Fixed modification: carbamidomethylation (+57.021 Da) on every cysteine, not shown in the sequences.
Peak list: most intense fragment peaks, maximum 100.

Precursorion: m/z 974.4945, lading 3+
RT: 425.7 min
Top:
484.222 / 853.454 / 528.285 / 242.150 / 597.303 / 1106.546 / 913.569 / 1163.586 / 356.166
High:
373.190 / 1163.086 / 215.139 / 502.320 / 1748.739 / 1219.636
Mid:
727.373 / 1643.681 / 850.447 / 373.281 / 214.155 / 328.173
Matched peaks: 528.285: y4, 853.454: y7 +PID, 727.373: y12++, 1106.546: y18++, 1163.086: y19++ +L, 1219.636: y20++ +I, 356.166: b3 +[-17.0265]-QML, 484.222: b4 +Q, 597.303: b5 +I, 328.173: a3, 214.155: int. LQ-CO, 215.139: int. TL, 242.150: int. LQ, 373.190: int. MLQ, 1163.586: y19++ isotope
Sequence: [-17.0265]-QMLQILDTLDQWTEEIKPIDQPQR, probability 0.90
Elemental formula: C129H205N33O42S
Calculated mass: 2920.4641 Da
Precursor mass error: -0.8 ppm
Matched intensity: 82%
Bonds covered: 7 of 23
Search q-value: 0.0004
Measured neutral mass: 2920.462 Da
Stretches of unproven order: Q1-L3, D7-W12, T13-K17, P18-D20, Q21-R24

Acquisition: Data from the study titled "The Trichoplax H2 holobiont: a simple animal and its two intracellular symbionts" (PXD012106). Sample species: Trichoplax sp. H2. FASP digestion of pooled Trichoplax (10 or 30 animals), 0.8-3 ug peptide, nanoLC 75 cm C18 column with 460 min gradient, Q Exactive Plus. Conditions of this sample: material: whole animals. Enzymatic digestion was performed using trypsin. Method used for fragmentation: HCD.